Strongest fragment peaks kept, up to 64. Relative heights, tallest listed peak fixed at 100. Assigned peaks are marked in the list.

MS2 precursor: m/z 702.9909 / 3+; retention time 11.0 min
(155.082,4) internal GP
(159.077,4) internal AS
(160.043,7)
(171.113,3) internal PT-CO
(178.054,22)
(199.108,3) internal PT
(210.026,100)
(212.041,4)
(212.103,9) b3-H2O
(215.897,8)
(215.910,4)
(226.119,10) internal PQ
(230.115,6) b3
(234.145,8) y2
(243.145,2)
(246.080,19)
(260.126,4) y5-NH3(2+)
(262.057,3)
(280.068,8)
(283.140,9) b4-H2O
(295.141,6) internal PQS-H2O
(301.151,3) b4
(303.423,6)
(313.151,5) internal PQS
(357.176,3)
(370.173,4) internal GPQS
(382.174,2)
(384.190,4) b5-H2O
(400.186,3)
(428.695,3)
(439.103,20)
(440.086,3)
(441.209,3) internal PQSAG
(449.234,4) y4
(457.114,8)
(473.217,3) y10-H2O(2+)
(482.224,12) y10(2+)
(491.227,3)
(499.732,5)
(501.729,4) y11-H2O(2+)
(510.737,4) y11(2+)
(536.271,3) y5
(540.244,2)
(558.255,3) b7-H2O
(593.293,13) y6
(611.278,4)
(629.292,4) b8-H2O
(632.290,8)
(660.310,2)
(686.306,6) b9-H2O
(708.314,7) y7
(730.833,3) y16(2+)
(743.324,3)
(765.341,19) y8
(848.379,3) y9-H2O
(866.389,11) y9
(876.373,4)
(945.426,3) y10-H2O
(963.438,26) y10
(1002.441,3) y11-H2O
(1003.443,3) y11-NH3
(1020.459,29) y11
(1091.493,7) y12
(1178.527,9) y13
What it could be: {"AASATSSAGPQSAGPTGDGSSQSK": "firm"}
Chemical formula: C82H135N27O38; Precursor mass error: +2.2 ppm; Bonds covered: 14 of 23; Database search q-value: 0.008; Source protein: Chaperone protein DnaK (dnaK, A0A0S4KWA8); Residues: 601-624; Species: Candidatus Nitrospira

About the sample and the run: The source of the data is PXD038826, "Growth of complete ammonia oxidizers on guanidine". The biological material was derived from Candidatus Nitrospira inopinata. The peptides come from proteins digested with trypsin. Recorded with HCD fragmentation (instrument: Q Exactive HF).